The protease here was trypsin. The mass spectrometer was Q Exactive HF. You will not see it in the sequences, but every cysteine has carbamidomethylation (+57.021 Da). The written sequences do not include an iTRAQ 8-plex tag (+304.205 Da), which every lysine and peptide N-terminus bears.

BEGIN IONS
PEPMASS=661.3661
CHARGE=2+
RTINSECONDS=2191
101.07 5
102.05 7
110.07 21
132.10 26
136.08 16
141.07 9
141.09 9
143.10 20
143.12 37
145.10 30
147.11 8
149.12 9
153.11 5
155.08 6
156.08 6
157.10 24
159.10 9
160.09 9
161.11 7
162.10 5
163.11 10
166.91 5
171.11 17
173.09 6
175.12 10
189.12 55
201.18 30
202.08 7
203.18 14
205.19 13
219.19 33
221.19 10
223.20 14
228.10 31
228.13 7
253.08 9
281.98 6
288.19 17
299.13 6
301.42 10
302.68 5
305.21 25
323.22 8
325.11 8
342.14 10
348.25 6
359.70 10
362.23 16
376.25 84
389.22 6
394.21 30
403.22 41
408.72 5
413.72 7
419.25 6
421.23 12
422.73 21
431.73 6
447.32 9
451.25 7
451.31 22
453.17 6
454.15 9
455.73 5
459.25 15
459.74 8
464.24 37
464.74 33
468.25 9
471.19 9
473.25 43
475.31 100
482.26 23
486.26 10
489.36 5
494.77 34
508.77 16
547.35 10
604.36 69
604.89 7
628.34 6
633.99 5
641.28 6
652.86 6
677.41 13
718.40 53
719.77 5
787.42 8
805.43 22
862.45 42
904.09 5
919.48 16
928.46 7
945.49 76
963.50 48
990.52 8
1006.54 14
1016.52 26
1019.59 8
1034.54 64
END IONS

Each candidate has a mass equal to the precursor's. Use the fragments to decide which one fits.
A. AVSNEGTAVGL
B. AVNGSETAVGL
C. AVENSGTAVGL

C, sequence AVENSGTAVGL. How many b and y ions does each candidate match? 9 for A, 8 for B and 11 for C.

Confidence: very strong
Annotated peaks:
m/z 132.10: y1
m/z 189.12: y2
m/z 288.19: y3
m/z 376.25: b1
m/z 475.31: b2
m/z 604.36: b3
m/z 718.40: b4
m/z 805.43: b5
m/z 862.45: b6
m/z 963.50: b7
m/z 1034.54: b8
m/z 171.11: y2-H2O
m/z 928.46: y10-H2O
m/z 787.42: b5-H2O
m/z 945.49: b7-H2O
m/z 1016.52: b8-H2O
m/z 348.25: a1
m/z 447.32: a2
m/z 1006.54: a8
m/z 652.86: prec-NH3²⁺
m/z 228.13: int. AVG
m/z 102.05: immonium E
m/z 305.21: intact tag